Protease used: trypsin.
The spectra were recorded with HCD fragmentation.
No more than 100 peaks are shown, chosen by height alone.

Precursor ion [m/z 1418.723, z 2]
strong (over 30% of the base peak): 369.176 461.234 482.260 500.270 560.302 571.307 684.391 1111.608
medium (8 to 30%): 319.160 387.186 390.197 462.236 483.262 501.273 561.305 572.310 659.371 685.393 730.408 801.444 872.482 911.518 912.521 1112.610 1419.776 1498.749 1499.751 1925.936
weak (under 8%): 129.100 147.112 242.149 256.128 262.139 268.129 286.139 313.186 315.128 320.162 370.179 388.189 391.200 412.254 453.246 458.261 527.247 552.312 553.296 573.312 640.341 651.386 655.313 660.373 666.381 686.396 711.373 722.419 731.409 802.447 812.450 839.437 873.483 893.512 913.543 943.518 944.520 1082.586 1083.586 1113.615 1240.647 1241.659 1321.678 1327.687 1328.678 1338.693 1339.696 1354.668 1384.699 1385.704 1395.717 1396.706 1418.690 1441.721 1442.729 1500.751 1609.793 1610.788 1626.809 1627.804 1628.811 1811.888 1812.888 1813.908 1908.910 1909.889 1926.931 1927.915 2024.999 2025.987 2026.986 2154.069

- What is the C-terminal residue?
  K, lysine.

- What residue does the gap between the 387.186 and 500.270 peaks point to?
  The separation is 113.084, consistent with leucine or isoleucine (L/I) at residue mass 113.084.

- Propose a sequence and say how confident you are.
    (+42.01)-ATATIALQVNGQQGGGSEPAAAAAVVAAGDK, high, 99%

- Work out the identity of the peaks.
  147.112 y1; 262.139 y2; 319.160 y3; 390.197 y4; 461.234 y5; 560.302 y6; 659.371 y7; 730.408 y8; 801.444 y9; 872.482 y10; 943.518 y11; 1111.608 y13; 1240.647 y14; 1327.687 y15; 1384.699 y16; 1441.721 y17; 1498.749 y18; 1626.809 y19; 1811.888 y21; 1925.936 y22; 2024.999 y23; 286.139 b3; 387.186 b4; 500.270 b5; 571.307 b6; 684.391 b7; 812.450 b8; 911.518 b9; 1082.586 b11; 1338.693 b13; 1395.717 b14; 129.100 y1-H2O; 1908.910 y22-NH3; 268.129 b3-H2O; 369.176 b4-H2O; 482.260 b5-H2O; 553.296 b6-H2O; 666.381 b7-H2O; 893.512 b9-H2O; 1321.678 b13-NH3; 242.149 internal-LQ; 313.186 internal-ALQ; 315.128 internal-AAGD; 412.254 internal-ALQV; 453.246 internal-PAAAAA; 320.162 y3 iso1; 370.179 b4-H2O iso1; 388.189 b4 iso1; 391.200 y4 iso1; 462.236 y5 iso1; 483.262 b5-H2O iso1; 501.273 b5 iso1; 561.305 y6 iso1; 572.310 b6 iso1; 573.312 b6 iso2; 660.373 y7 iso1; 685.393 b7 iso1; 686.396 b7 iso2; 731.409 y8 iso1; 802.447 y9 iso1; 873.483 y10 iso1; 912.521 b9 iso1; 944.520 y11 iso1; 1083.586 b11 iso1; 1112.610 y13 iso1; 1113.615 y13 iso2; 1241.659 y14 iso1; 1339.696 b13 iso1; 1385.704 y16 iso1; 1442.729 y17 iso1; 1499.751 y18 iso1; 1500.751 y18 iso2; 1627.804 y19 iso1; 1628.811 y19 iso2; 1812.888 y21 iso1; 1926.931 y22 iso1; 2025.987 y23 iso1; 2026.986 y23 iso2

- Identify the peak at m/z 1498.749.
  That peak, m/z 1498.749, is y18: the last 18 residues (GGGSEPAAAAAVVAAGDK), charge 1+.

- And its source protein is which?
  Poly(U)-binding-splicing factor PUF60 (PUF60, Q9UHX1), residues 2 to 32.

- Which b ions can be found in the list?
  b3, b4, b5, b6, b7, b8, b9, b11, b13 and b14.

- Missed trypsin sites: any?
  No missed cleavages.